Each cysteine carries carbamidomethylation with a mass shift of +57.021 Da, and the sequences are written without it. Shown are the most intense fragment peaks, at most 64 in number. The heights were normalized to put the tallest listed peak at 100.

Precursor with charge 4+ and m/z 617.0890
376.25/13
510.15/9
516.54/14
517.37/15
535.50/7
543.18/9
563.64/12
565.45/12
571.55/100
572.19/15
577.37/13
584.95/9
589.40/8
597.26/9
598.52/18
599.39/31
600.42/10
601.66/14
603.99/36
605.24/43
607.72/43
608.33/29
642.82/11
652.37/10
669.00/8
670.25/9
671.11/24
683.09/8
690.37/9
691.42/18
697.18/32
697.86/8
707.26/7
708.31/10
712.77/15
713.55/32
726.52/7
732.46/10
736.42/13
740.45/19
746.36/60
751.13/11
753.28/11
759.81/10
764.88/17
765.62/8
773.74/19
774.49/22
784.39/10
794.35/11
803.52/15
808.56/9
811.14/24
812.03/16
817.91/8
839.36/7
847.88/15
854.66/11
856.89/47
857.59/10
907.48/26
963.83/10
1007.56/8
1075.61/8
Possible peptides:
* NNFYITPSGMLTK[+8.0142]PQFDLVK[+8.0142]K[+8.0142] - 99%
Mods: a heavy SILAC label on K13, a heavy SILAC label on K20 and a heavy SILAC label on K21
Calculated mass: 2464.3251 Da
Precursor mass error: +0.7 ppm
Share of listed intensity explained: 16%
Bond coverage: 7 of 20
Source protein: Amidohydrolase family protein (NWMN_2479, A0A0H3KJ04)
Location: 263-283
Residues whose order the peaks leave open: N1-F3, Y4-I5, G9-M10, L11-T12, K13-K21
Fragment ions: b3+ (376.25) | b5+ (652.37) | b12++ (670.25) | y11++ (671.11) | y12++ or b6-NH3+ (736.42) | b6+ (753.28) | y13++ (764.88) | y14++ (808.56) | y15++ (856.89) | y16++ (907.48)

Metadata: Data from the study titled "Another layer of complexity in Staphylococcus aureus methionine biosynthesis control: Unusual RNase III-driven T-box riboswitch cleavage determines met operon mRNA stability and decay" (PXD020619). The sample comes from Staphylococcus aureus subsp. aureus str. Newman. The sample was digested using trypsin. The method of fragmentation was CID. Expect fragment mass errors of up to 0.5 m/z.